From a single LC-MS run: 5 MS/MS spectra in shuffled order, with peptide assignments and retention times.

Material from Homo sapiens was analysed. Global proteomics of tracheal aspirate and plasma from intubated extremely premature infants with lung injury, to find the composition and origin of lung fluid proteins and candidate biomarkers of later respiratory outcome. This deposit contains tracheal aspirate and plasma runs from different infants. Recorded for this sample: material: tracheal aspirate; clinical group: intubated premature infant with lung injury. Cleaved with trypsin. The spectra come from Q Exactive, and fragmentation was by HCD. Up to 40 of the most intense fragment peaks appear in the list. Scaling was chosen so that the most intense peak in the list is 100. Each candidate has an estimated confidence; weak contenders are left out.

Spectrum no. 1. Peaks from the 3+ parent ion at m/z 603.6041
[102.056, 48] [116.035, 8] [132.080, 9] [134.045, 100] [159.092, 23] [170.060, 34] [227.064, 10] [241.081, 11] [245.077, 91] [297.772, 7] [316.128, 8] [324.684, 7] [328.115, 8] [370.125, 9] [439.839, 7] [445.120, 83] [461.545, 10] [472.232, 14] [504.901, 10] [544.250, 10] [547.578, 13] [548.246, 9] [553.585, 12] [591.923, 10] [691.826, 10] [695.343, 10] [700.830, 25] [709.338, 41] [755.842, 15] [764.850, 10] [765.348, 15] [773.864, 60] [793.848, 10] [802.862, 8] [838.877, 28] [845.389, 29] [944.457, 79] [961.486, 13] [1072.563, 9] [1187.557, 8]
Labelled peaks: y1+ +D at 134.045, b2+ +WE at 316.128, b3+ +R at 472.232, b6+ +PFE at 845.389, b7+ +V at 944.457, b8+ +K at 1072.563, b11++ +DTE at 709.338, b12++ +E at 773.864, y1-H2O+ at 116.035, y2-H2O+ at 245.077, y13-H2O++ at 802.862, b11-NH3++ at 700.830, b12-H2O++ at 764.850, b12-NH3++ at 765.348, immonium E at 102.056, immonium W at 159.092
Rank 1: WERPFEVKDTEEED (99%)
RT: 53.3 min

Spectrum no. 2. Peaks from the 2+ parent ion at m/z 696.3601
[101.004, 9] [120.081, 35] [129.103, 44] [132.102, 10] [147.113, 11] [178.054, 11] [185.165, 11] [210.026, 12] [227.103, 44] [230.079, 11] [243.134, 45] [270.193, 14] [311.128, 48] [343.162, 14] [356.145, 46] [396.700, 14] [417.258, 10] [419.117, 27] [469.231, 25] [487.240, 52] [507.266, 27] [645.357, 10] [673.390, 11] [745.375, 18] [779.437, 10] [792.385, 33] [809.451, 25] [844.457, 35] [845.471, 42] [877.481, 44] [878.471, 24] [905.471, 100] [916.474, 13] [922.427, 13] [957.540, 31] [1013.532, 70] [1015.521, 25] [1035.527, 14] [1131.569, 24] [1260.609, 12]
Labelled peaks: y1+ +L at 132.102, y4+ +PEE at 487.240, b2+ +IR at 270.193, b3+ +F at 417.258, b5+ +PM at 645.357, b6+ +M[Oxidation] at 792.385, b6++ at 396.700, b7+ +L at 905.471, b9+ +PE at 1131.569, b10+ +E at 1260.609, y2-H2O+ at 243.134, y4-H2O+ at 469.231, a7+ at 877.481, int(PEE) at 356.145, immonium F at 120.081
Rank 1: IRFPMM[Oxidation]LPEEL (90%); alternatively IRFPM[Oxidation]MLPEEL (5%)
RT: 82.7 min

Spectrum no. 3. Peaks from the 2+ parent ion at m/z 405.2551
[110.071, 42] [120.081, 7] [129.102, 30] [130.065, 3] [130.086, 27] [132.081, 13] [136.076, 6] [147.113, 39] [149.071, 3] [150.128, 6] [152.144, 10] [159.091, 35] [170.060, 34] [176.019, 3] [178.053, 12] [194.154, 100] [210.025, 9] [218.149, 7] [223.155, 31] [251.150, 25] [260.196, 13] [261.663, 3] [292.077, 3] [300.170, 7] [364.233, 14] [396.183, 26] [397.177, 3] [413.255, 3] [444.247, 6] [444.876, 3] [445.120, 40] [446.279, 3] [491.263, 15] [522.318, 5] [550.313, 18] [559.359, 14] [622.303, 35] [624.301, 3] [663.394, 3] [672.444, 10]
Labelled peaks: y1+ +K at 147.113, y2+ +I at 260.196, y5+ +NKG at 559.359, y6+ +L at 672.444, b2+ +HL at 251.150, b5+ +NKG at 550.313, b6+ +I at 663.394, y1-H2O+ at 129.102, y1-NH3+ at 130.086, a2+ at 223.155, a5+ at 522.318, immonium H at 110.071
Rank 1: HLNKGIK (90%)
RT: 47.3 min

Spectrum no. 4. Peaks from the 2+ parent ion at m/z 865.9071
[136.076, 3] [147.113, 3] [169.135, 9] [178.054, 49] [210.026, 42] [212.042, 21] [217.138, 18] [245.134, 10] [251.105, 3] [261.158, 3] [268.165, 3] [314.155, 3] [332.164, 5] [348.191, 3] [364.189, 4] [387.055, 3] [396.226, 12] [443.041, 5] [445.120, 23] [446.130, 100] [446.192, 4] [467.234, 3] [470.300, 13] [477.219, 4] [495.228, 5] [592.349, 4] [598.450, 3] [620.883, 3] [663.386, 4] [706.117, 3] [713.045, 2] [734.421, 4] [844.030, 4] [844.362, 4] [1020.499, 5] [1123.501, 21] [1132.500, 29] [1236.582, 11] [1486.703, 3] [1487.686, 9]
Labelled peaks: y1+ +K at 147.113, y2+ +N at 261.158, y3+ +S at 348.191, y8++ at 467.234, y9+ +S at 1020.499, y10+ +C at 1123.501, y11+ +I at 1236.582, y13+ +SY at 1486.703, b2+ +IM at 245.134, b3+ +S at 332.164, b4+ +Y at 495.228, b3-H2O+ at 314.155, b4-H2O+ at 477.219, a2+ at 217.138, int(SYI) at 364.189, immonium Y at 136.076
Rank 1: IMSYICSQQDTLSNK (99%)
RT: 58.3 min

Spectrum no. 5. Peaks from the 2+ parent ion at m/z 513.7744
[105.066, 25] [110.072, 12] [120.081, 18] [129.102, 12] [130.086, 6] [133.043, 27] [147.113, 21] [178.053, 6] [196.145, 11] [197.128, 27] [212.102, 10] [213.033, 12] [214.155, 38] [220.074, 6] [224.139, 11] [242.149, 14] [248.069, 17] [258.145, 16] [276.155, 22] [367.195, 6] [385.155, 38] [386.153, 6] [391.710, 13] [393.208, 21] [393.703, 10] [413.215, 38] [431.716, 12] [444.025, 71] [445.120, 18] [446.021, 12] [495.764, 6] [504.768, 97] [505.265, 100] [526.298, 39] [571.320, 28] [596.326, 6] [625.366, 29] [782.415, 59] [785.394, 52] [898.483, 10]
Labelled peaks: y1+ +K at 147.113, y2+ +E at 276.155, y3+ +H at 413.215, y4+ +L at 526.298, y5+ +V at 625.366, y6+ +C[Carbamidomethyl] at 785.394, y7+ +L at 898.483, b2+ +QL at 242.149, y1-H2O+ at 129.102, y1-NH3+ at 130.086, y2-H2O+ at 258.145, b2-H2O+ at 224.139, b3-NH3+ at 385.155, b5-H2O+ at 596.326, b6-H2O++ at 367.195, b7-H2O++ at 431.716, a2+ at 214.155, prec-H2O++ at 504.768, prec-NH3++ at 505.265, immonium H at 110.072, immonium C(cam) at 133.043
Rank 1: QLC[Carbamidomethyl]VLHEK (99%)
RT: 32.8 min